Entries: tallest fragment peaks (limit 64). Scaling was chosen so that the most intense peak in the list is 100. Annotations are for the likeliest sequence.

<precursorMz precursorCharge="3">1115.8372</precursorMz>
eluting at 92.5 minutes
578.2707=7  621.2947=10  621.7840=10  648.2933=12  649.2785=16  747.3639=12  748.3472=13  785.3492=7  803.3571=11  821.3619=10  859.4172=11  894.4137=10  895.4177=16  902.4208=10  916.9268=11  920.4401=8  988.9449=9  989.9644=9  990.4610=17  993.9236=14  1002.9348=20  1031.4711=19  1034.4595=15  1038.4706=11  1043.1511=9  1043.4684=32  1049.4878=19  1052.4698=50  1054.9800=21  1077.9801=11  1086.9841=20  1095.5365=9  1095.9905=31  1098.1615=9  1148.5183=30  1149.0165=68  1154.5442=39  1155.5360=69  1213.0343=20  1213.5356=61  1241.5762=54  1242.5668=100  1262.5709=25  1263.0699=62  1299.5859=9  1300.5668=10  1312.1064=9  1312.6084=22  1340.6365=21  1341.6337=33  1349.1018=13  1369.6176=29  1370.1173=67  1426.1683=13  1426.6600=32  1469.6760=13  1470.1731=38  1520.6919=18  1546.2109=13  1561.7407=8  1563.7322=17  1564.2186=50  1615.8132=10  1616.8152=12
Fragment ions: 649.2785 is y5, 748.3472 is y6, 895.4177 is y7, 1155.5360 is y9, 578.2707 is y9++, 1242.5668 is y10, 621.7840 is y10++, 1341.6337 is y11, 859.4172 is y14++, 916.9268 is y15++, 990.4610 is y16++, 1054.9800 is y17++, 1149.0165 is y19++, 1213.5356 is y20++, 1263.0699 is y21++, 1312.6084 is y22++, 1370.1173 is y23++, 1426.6600 is y24++, 1470.1731 is y25++, 1520.6919 is y26++, 1564.2186 is y27++, 1043.1511 is y27+++, 821.3619 is b8, 920.4401 is b9, 1049.4878 is b10, 1002.9348 is b18++, 1052.4698 is b19++, 1095.9905 is b20++, 1299.5859 is b23++, 1349.1018 is b24++, 803.3571 is b8-H2O, 902.4208 is b9-H2O, 1031.4711 is b10-H2O, 993.9236 is b18-H2O++, 1043.4684 is b19-H2O++, 1086.9841 is b20-H2O++
Potential peptides:
* SMSTSLDVVEGMQ[Deamidated]FDRGYVSPYFVTDQ[Deamidated]ER (prob. 98%)
Modifications: deamidation on Q13 and deamidation on Q27 | Chemical formula: C145H217N35O52S2 | Monoisotopic mass: 3344.4853 Da | Matched intensity: 70% | Measured neutral mass: 3344.490 Da

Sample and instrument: Proteins were proteolysed with trypsin. Setup: LTQ Orbitrap Velos, CID.